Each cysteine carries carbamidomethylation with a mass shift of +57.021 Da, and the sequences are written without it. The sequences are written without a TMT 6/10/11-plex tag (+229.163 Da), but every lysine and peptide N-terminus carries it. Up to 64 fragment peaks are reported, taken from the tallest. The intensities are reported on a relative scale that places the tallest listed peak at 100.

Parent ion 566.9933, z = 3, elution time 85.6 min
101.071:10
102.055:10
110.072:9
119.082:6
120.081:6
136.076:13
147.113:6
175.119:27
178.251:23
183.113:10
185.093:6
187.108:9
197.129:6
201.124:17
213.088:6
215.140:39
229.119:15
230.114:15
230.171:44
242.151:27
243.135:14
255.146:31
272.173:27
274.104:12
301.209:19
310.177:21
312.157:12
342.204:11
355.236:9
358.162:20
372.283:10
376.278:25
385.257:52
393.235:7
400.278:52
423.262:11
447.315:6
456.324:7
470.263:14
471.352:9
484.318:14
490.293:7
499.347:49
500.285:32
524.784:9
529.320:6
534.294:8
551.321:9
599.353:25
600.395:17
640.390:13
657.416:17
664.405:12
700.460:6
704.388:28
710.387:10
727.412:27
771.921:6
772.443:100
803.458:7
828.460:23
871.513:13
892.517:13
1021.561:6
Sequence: AVVTGDVTQVDLPR
Match confidence: 0.99
Modified residues: only the fixed ones
Calculated mass: 1697.9515 Da
Intensity explained: 59%
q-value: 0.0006
Protein: PhoH-like protein (Dhaf_4280, B8FUL5)
Protein positions: 257-270
Order not fixed by the main ion series: none
Fragment assignments: {"Imm-Q": 101.07, "y1": 175.12, "int. VT-H2O": 183.11, "int. VT": 201.12, "int. DL": 229.12, "int. TQ": 230.11, "tag ion": 230.17, "y2-NH3": 255.15, "y2": 272.17, "int. TGD": 274.10, "b1": 301.21, "a2": 372.28, "y3": 385.26, "b2": 400.28, "a3": 471.35, "b3": 499.35, "y4": 500.29, "y5": 599.35, "b4": 600.40, "b5": 657.42, "y6-NH3": 710.39, "y6": 727.41, "b6": 772.44, "y7": 828.46, "b7": 871.51}

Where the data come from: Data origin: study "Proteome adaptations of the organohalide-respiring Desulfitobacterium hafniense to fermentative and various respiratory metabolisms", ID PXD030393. Sampled organism(s): Desulfitobacterium hafniense DCB-2. Sample details: strain: DCB-2; material: cells; extract: OFF-Gel peptide fraction; fraction: 01. Digestion enzyme: trypsin. Spectra were acquired by HCD fragmentation; the instrument was Orbitrap Fusion Lumos.